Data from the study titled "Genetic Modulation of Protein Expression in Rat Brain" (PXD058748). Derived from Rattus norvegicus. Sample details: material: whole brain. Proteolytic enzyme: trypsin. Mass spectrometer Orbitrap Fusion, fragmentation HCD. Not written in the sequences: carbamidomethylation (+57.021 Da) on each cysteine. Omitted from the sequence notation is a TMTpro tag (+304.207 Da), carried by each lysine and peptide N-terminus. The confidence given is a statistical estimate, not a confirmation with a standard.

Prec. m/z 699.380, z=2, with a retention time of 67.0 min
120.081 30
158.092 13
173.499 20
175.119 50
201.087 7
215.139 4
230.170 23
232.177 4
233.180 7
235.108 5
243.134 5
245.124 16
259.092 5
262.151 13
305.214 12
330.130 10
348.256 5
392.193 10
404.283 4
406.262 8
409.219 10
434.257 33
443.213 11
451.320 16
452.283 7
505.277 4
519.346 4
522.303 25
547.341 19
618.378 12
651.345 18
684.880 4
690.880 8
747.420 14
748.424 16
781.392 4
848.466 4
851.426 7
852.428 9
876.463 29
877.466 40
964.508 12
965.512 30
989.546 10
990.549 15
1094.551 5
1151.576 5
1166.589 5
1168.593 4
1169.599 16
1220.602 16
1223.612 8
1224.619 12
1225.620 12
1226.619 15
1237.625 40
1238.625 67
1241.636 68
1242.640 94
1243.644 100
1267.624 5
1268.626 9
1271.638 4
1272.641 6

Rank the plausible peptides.
EIAEELFSR (0.99)

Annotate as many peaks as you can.
* 120.081 = Imm-F
* 158.092 = y1-NH3
* 175.119 = y1
* 245.124 = y2-NH3
* 262.151 = y2
* 305.214 = cleaved tag
* 330.130 = int AEE
* 392.193 = y3-NH3
* 406.262 = a1
* 409.219 = y3
* 434.257 = b1
* 443.213 = int IAEE
* 505.277 = y4-NH3
* 519.346 = a2
* 522.303 = y4
* 547.341 = b2
* 618.378 = b3
* 651.345 = y5
* 747.420 = b4
* 848.466 = a5
* 851.426 = y7
* 876.463 = b5
* 964.508 = y8
* 989.546 = b6

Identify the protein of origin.
AMP deaminase 2 (Ampd2, Q02356), residues 70 to 78.

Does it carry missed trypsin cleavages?
No, none.